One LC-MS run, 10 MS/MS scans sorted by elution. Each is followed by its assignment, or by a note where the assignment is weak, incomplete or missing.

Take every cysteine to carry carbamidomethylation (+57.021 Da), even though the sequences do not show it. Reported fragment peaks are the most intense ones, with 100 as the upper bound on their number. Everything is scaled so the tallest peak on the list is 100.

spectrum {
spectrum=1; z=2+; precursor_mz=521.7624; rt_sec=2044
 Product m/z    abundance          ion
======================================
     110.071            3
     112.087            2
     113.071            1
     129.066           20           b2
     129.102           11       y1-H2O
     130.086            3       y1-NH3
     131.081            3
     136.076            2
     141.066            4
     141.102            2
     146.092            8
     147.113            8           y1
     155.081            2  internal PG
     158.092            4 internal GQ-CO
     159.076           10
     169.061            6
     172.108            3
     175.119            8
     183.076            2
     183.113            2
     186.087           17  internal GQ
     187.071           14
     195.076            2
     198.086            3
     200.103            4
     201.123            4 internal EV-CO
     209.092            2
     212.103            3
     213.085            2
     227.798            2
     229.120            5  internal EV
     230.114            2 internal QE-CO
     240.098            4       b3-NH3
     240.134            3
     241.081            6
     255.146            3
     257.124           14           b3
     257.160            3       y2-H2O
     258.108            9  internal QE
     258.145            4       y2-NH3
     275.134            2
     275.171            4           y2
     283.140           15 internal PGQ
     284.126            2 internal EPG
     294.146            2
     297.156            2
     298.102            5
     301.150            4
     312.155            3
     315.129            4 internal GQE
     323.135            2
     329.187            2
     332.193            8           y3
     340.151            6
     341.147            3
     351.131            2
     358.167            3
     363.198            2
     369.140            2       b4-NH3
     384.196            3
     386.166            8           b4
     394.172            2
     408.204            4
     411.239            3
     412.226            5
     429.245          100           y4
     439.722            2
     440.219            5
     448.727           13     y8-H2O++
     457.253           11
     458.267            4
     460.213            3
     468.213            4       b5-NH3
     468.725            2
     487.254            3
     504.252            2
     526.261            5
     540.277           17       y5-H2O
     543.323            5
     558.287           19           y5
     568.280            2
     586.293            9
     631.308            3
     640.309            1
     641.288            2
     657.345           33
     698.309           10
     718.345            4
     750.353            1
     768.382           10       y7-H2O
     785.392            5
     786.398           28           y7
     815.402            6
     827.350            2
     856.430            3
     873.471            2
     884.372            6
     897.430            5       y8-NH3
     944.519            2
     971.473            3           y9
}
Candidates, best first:
  AGQEVEPGQK | 99%
Elemental formula: C43H71N13O17
Precursor mass error: +1.1 ppm
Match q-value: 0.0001
Source protein: Protein RRP5 homolog (Pdcd11, Q6NS46)
Organism: Mus musculus
Stretches of unproven order: none

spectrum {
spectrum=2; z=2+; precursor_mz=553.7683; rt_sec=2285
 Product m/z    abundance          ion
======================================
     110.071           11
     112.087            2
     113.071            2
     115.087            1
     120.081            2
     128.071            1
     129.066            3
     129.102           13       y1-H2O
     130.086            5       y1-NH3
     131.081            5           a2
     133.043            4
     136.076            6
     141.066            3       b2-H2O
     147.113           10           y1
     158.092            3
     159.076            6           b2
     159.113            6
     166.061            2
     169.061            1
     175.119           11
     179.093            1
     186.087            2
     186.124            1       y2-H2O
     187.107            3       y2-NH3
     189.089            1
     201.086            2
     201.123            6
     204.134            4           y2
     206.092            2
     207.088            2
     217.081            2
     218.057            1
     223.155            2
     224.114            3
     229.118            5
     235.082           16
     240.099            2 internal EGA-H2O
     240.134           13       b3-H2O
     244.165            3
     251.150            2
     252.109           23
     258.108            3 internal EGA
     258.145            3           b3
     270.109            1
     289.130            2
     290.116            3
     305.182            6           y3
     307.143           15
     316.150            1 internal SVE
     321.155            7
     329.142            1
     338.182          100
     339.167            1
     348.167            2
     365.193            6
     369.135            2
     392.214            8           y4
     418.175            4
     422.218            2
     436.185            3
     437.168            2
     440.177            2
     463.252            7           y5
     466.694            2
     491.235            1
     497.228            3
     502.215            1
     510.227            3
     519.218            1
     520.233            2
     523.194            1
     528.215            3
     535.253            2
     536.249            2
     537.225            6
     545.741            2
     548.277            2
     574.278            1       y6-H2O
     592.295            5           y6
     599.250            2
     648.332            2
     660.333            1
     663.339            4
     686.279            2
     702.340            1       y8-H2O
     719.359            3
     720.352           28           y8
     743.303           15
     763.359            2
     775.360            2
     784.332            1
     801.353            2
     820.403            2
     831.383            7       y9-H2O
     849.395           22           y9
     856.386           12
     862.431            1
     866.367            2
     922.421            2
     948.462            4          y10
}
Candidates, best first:
  ASVEGAEASTGK | 99%
Elemental formula: C44H75N13O20
Precursor mass error: -2.8 ppm
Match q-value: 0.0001
Source protein: Probable RNA-binding protein 19 (Rbm19, Q8R3C6)
Organism: Mus musculus
Stretches of unproven order: A1-S2, G5-A6
Likely also present: NHLGSYECK [z=2] - b2 at 252.109; y2 at 307.143; b3 at 365.193; y3 at 436.185; y4 at 599.250; y5 at 686.279; y6 at 743.303; b7 at 801.353; y7 at 856.386

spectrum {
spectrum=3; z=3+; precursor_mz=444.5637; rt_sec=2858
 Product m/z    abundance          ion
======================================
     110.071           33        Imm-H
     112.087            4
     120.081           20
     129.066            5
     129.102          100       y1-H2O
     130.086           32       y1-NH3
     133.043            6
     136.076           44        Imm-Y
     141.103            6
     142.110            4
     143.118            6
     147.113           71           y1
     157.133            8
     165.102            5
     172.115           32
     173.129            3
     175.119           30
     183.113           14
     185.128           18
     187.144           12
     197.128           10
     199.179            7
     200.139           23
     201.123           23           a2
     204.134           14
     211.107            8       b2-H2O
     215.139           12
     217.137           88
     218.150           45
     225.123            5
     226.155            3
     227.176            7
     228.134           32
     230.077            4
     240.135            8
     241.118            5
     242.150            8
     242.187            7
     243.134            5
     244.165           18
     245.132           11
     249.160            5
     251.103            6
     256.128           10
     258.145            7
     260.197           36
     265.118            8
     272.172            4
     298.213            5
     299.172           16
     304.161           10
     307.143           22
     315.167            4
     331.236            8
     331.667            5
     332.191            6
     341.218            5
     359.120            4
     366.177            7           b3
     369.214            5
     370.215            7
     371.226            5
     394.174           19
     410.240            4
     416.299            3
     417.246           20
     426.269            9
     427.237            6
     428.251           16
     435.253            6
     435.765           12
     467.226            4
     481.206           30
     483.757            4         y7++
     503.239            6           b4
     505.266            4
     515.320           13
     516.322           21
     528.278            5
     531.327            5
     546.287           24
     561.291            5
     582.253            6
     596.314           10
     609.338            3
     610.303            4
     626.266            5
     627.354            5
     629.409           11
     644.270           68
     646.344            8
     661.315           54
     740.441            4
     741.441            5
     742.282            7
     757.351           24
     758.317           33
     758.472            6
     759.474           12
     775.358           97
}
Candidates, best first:
  DIHHIDYYKK | 80%
Likely also present: MLYSSCK [z=2] - b2 at 245.132; y2 at 307.143; y3 at 394.174; y4 at 481.206; y5 at 644.270; y6 at 757.351

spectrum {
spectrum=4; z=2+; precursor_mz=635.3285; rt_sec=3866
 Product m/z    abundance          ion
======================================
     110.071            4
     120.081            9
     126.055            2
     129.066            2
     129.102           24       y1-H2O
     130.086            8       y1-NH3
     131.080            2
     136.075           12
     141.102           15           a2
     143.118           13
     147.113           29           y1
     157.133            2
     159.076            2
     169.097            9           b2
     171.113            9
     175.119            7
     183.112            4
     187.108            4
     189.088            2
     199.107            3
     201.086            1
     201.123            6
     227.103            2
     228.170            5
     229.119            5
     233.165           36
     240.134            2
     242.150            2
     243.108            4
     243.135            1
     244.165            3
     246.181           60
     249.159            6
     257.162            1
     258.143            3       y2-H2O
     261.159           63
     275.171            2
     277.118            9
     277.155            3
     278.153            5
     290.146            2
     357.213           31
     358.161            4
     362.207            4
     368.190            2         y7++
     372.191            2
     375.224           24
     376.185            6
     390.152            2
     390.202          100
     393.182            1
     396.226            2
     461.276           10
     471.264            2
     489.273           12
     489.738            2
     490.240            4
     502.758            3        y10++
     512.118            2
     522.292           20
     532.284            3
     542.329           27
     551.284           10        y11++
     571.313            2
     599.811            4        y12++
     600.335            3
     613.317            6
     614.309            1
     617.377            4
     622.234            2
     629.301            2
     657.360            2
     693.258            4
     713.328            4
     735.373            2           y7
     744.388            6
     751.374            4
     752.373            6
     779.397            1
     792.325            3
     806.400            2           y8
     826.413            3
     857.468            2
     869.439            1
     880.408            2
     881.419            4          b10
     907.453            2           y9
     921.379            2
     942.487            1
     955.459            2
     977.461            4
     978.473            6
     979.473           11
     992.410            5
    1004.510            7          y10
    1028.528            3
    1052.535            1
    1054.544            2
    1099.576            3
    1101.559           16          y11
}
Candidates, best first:
  APPPTAGSMAIEK | 90%
Elemental formula: C55H92N14O18S
Precursor mass error: -0.8 ppm
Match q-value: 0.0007
Source protein: Small subunit processome component 20 homolog (Utp20, Q5XG71)
Organism: Mus musculus
Stretches of unproven order: G7-A10, I11-E12
Likely also present: YLAEVACGDDR [z=2] - y1 at 175.119; b2 at 277.155; y2 at 290.146; y6 at 693.258; y7 at 792.325; y8 at 921.379; y9 at 992.410

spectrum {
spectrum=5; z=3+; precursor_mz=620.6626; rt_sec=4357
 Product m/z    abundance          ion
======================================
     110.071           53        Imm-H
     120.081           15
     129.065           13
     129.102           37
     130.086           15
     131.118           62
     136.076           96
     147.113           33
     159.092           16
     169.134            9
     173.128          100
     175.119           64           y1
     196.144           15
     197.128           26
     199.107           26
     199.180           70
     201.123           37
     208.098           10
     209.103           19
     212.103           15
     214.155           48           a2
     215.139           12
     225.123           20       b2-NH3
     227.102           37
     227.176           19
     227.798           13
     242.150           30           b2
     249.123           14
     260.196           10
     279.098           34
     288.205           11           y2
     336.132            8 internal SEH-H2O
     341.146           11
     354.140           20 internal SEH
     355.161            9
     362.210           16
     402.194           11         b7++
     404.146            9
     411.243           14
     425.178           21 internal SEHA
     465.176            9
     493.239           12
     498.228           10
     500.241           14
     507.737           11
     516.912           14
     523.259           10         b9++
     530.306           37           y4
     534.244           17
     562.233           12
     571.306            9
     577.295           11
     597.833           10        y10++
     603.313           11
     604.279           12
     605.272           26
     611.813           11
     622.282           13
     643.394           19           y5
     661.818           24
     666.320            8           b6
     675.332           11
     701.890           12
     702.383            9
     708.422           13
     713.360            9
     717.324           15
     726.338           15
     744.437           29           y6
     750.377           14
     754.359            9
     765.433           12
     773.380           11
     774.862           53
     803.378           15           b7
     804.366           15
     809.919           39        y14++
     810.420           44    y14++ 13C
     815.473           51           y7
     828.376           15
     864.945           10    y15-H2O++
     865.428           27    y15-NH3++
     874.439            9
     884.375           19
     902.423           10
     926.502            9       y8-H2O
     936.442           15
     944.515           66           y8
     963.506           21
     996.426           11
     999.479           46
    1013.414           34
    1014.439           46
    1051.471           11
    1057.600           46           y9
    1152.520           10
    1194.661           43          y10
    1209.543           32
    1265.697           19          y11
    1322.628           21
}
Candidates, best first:
  LQSEHAHLEATINQLR | 99%
Elemental formula: C79H130N26O26
Precursor mass error: +0.5 ppm
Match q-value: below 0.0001
Source protein: Early endosome antigen 1 (Eea1, Q8BL66)
Organism: Mus musculus
Stretches of unproven order: L1-Q2, S3-H5, N13-Q14

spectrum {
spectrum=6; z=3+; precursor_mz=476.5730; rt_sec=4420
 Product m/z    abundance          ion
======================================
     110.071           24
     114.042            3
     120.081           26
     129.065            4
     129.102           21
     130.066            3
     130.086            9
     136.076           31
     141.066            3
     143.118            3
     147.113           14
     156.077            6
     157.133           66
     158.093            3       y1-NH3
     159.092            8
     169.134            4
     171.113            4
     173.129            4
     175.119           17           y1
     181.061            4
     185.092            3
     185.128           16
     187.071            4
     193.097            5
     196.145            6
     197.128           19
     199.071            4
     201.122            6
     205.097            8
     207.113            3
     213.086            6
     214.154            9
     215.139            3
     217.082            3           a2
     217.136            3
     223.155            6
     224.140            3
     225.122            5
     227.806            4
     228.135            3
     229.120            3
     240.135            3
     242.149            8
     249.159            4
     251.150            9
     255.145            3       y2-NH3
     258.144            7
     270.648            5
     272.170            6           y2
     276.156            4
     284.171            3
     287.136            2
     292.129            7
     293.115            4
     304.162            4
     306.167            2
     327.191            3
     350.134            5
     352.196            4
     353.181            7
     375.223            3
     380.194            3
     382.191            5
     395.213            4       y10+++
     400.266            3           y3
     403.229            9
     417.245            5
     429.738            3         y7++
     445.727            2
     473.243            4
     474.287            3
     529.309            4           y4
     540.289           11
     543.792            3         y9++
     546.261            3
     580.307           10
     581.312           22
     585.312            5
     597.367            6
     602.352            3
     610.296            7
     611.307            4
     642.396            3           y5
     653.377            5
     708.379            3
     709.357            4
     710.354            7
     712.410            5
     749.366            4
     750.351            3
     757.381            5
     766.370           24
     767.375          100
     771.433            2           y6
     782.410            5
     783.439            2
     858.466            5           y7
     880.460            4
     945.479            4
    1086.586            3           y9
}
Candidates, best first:
  EDPDLSELEKPR | 90%
Elemental formula: C60H98N16O24
Precursor mass error: +2.2 ppm
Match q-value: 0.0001
Source protein: Sister chromatid cohesion protein PDS5 homolog B (Pds5b, Q4VA53)
Organism: Mus musculus
Stretches of unproven order: E1-D2, D4-L5

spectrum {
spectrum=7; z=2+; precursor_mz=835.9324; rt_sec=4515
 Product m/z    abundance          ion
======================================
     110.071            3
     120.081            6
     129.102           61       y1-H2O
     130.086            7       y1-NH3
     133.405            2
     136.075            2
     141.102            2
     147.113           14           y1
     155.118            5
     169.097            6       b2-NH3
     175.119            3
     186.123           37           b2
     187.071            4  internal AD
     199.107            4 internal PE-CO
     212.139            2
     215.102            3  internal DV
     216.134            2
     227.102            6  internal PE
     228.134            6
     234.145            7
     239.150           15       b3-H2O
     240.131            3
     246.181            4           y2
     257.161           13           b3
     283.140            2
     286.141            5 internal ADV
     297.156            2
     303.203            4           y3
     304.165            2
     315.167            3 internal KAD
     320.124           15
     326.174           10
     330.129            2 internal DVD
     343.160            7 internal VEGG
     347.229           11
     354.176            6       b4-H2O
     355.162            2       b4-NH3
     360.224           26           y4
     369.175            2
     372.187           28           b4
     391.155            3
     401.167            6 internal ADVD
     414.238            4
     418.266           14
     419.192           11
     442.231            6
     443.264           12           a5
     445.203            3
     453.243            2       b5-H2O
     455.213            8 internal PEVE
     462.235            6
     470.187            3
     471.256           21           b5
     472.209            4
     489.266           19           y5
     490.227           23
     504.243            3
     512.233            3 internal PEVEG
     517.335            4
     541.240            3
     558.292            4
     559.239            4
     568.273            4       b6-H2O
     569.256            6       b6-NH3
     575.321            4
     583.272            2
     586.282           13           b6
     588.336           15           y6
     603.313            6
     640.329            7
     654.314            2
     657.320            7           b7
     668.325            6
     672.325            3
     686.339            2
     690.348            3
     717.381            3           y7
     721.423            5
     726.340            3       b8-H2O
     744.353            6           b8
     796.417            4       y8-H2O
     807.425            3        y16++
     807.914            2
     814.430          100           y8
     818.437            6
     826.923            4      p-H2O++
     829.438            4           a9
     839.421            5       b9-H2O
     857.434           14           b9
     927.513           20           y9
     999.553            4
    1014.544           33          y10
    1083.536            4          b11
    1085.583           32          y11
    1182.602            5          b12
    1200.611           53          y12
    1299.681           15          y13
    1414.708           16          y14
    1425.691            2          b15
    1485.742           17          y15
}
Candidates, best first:
  GKADVDASLPEVEGGVK | 99%
Elemental formula: C71H119N19O27
Precursor mass error: -1.2 ppm
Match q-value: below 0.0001
Source protein: AHNAK nucleoprotein (Ahnak, E9Q616)
Organism: Mus musculus
Stretches of unproven order: none

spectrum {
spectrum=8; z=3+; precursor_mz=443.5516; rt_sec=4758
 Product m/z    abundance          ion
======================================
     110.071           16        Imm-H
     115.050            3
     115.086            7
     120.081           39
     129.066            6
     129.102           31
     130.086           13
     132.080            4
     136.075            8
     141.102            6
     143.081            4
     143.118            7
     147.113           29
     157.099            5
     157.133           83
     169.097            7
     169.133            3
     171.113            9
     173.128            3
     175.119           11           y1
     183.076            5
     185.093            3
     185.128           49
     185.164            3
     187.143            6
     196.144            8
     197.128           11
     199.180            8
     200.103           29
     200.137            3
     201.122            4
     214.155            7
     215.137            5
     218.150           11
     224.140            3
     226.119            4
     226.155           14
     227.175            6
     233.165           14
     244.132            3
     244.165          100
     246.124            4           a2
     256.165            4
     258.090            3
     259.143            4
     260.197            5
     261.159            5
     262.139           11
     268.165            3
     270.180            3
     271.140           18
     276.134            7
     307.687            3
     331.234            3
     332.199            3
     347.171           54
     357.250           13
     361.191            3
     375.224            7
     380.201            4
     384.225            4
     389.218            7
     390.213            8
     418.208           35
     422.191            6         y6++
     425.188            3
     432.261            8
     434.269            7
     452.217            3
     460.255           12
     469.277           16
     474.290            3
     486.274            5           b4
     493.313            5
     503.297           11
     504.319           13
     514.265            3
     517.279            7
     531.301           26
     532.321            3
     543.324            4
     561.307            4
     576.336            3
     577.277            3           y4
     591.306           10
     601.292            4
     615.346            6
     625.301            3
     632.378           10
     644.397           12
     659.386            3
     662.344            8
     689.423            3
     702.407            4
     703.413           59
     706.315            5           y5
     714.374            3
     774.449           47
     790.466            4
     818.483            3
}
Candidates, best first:
  SWVLHECLER | 85%
Elemental formula: C58H89N17O17S
Precursor mass error: -1.0 ppm
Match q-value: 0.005
Source protein: Neuroblastoma amplified sequence (Nbas, E9Q411)
Organism: Mus musculus
Stretches of unproven order: S1-L4, C7-E9
Likely also present: LAAQFIPK [z=2] - y1 at 147.113; b2 at 185.128; y2 at 244.165; b3 at 256.165; y3 at 357.250; b4 at 384.225; y4 at 504.319; y5 at 632.378; y6 at 703.413; y7 at 774.449

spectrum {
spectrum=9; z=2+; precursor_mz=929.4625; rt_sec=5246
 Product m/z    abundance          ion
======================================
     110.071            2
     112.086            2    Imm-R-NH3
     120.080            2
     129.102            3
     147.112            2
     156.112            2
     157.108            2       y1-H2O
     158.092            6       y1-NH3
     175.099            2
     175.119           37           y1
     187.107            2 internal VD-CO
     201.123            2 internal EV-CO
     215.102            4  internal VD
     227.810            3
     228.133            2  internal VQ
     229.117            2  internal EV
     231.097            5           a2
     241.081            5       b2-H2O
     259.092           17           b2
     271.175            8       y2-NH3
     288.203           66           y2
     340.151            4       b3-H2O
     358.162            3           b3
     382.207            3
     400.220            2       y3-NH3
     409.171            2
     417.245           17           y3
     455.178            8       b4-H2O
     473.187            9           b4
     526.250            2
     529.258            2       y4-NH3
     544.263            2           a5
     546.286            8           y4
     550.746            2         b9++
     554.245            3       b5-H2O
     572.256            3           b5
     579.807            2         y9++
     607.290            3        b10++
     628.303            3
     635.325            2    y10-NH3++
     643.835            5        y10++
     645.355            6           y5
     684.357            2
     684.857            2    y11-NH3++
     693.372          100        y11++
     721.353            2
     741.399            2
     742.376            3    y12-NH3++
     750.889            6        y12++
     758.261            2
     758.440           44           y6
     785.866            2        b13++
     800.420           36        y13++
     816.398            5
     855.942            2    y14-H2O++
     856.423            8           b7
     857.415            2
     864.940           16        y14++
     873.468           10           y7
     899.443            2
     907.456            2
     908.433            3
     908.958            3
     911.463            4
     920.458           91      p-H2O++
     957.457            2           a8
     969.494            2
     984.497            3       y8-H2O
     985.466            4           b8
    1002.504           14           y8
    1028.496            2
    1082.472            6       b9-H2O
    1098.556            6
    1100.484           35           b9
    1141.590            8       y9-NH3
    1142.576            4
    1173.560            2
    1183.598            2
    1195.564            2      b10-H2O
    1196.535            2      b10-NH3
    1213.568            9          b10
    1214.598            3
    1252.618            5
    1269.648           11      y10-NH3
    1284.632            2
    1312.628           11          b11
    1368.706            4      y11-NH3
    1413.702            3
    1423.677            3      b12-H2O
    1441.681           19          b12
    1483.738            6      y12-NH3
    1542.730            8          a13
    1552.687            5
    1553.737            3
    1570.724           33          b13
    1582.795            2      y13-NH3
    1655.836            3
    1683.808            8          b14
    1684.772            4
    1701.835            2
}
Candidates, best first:
  EEVDVQREDLVEEIR | 99%
Elemental formula: C77H128N22O31
Precursor mass error: -0.6 ppm
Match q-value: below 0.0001
Source protein: Histidine--tRNA ligase, cytoplasmic (Hars1, Q8C2D1)
Organism: Mus musculus
Stretches of unproven order: none

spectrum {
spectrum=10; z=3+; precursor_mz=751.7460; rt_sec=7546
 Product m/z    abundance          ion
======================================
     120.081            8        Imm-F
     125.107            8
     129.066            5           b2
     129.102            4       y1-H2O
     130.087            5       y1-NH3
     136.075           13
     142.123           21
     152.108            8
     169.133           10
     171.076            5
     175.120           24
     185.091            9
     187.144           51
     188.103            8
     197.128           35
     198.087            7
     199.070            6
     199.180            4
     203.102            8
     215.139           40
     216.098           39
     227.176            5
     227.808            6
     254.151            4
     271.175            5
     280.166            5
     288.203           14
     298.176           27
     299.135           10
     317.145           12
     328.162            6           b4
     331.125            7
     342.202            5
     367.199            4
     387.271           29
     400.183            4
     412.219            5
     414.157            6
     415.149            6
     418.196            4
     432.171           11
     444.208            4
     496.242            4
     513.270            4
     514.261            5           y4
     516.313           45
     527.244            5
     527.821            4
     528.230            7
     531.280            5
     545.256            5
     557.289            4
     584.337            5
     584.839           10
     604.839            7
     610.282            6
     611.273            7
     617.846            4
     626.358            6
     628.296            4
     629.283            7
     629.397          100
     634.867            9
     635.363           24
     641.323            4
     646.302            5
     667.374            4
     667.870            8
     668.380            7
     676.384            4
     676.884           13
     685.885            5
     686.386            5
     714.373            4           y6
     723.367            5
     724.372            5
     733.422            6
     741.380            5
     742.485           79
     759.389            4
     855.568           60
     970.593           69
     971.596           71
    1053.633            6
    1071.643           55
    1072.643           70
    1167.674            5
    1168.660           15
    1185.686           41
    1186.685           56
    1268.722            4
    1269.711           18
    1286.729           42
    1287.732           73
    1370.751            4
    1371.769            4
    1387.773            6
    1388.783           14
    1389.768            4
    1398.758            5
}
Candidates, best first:
  GAQAIIIVFNLNDVASLEHTK | 90%
Elemental formula: C101H165N27O31
Precursor mass error: -0.1 ppm
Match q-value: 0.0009
Stretches of unproven order: G1-A2, Q3-A4, I5-A15, S16-L17, E18-K21
Likely also present: LTTNTDLILEVLR [z=2] - y1 at 175.120; b2 at 215.139; y2 at 288.203; y3 at 387.271; y4 at 516.313; b5 at 531.280; y5 at 629.397; b6 at 646.302; y6 at 742.485; b7 at 759.389; y7 at 855.568; y8 at 970.593; y9 at 1071.643; y10 at 1185.686; y11 at 1286.729; y12 at 1387.773

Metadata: Species of origin: Mus musculus. For digestion, trypsin was used. Tandem mass spectra were obtained on Orbitrap Exploris 480 by means of HCD fragmentation.